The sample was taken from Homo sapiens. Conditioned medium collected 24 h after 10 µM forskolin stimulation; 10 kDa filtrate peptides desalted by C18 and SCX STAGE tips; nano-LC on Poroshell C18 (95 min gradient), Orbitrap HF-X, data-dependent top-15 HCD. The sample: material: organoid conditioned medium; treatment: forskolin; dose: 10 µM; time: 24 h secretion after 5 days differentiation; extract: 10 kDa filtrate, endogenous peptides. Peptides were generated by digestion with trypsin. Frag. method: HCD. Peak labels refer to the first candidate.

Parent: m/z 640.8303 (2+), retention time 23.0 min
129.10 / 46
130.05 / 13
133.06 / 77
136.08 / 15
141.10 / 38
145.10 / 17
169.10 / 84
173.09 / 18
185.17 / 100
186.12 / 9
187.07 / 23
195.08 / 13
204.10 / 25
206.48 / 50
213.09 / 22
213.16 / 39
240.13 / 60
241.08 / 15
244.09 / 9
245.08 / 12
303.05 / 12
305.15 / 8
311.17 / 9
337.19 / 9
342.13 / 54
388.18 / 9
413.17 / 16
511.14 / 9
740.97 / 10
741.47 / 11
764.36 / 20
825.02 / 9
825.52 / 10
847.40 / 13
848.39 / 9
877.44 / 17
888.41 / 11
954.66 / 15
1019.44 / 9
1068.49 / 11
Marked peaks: y1 = 133.06; y2 = 204.10; y3 = 305.15; y10 = 1068.49; b2 = 213.16; b8 = 877.44; y2-NH3 = 187.07; a2 = 185.17; int. SGKD = 388.18; immonium Y = 136.08
Peptide: IVSGKDYNVTAN (moderate, 80%) / other (very low, 20%)
Precursor neutral mass: 1279.646 Da